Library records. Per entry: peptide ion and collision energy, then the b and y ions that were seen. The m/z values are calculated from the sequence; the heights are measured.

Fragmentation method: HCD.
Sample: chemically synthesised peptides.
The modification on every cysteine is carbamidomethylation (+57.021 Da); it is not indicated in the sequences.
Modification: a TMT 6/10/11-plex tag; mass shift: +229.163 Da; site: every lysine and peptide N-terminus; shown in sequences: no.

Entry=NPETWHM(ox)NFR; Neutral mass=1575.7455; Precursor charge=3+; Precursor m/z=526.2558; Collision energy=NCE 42
Peak,Ion m/z,intensity,Annotation
1,175.12,16,y1
2,322.19,5,y2
3,344.21,100,b1
4,360.67,3,y5^2
5,436.23,16,y3
6,441.27,5,b2
7,497.75,2,b6^2
8,570.31,40,b3
9,583.27,5,y4
10,671.36,32,b4
11,720.32,3,y5
12,857.44,6,b5

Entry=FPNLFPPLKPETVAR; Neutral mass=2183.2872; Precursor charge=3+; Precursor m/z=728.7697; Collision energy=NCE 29
Peak,Ion m/z,intensity,Annotation
1,175.12,11,y1
2,377.24,37,b1
3,446.27,5,y4
4,515.32,2,y7^2
5,588.33,7,b3
6,620.38,2,y9^2
7,668.91,100,y10^2
8,672.37,15,y6
9,701.42,22,b4
10,742.45,12,y11^2
11,756.97,22,b9^2
12,798.99,2,y12^2
13,848.49,39,b5
14,856.01,2,y13^2
15,870.02,7,b11^2
16,904.54,79,y14^2
17,1005.60,13,b14^2
18,1029.63,2,y7
19,1239.76,10,y9
20,1336.81,17,y10

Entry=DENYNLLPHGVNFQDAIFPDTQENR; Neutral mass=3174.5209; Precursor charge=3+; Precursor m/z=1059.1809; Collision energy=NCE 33
Peak,Ion m/z,intensity,Annotation
1,175.12,7,y1
2,289.16,11,y2
3,345.20,10,b1
4,418.20,4,y3
5,474.24,5,b2
6,588.28,10,b3
7,647.31,40,y5
8,653.31,2,y11^2
9,663.34,15,b9^2
10,691.85,34,b10^2
11,741.38,20,b11^2
12,751.35,13,b4
13,762.34,4,y6
14,798.40,20,b12^2
15,859.39,52,y7
16,865.39,40,b5
17,871.94,15,b13^2
18,935.97,12,b14^2
19,978.47,62,b6
20,993.48,31,b15^2
21,994.47,17,y17^2
22,1006.46,40,y8
23,1029.00,22,b16^2
24,1042.99,28,y18^2
25,1085.54,17,b17^2
26,1091.56,100,b7
27,1099.53,2,y19^2
28,1119.54,14,y9
29,1159.08,9,b18^2
30,1190.58,22,y10
31,1265.12,3,b20^2
32,1305.61,10,y11
33,1325.67,4,b9
34,1433.67,6,y12
35,1580.73,4,y13
36,1694.78,4,y14
37,1793.85,2,y15
38,1850.87,4,y16

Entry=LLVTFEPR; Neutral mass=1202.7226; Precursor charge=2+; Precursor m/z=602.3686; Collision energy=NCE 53
Peak,Ion m/z,intensity,Annotation
1,175.12,92,y1
2,272.17,100,y2
3,343.25,78,b1
4,456.34,53,b2
5,548.28,1,y4
6,555.41,22,b3
7,656.45,7,b4

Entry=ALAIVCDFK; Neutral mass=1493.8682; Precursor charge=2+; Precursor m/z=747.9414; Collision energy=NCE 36
Peak,Ion m/z,intensity,Annotation
1,301.21,59,b1
2,376.28,27,y1
3,414.29,55,b2
4,485.33,90,b3
5,523.34,100,y2
6,598.41,70,b4
7,638.37,17,y3
8,697.48,42,b5
9,798.40,52,y4
10,857.51,9,b6
11,897.47,51,y5
12,972.54,49,b7
13,1010.55,32,y6
14,1081.59,34,y7
15,1119.61,7,b8
16,1194.68,22,y8

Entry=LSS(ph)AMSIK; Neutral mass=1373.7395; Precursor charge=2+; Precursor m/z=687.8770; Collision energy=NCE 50
Peak,Ion m/z,intensity,Annotation
1,343.25,82,b1
2,376.28,100,y1
3,430.29,34,b2
4,489.36,23,y2
5,576.39,38,y3
6,707.43,8,y4
7,778.47,8,y5

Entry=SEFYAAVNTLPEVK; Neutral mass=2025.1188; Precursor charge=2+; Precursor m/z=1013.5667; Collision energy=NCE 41
Peak,Ion m/z,intensity,Annotation
1,317.20,34,b1
2,376.28,83,y1
3,446.24,99,b2
4,475.34,50,y2
5,593.31,72,b3
6,604.39,7,y3
7,701.44,100,y4
8,756.38,64,b4
9,814.52,9,y5
10,827.41,65,b5
11,898.45,56,b6
12,915.57,3,y6
13,997.52,18,b7
14,1029.61,4,y7
15,1111.56,14,b8
16,1128.68,1,y8
17,1212.61,5,b9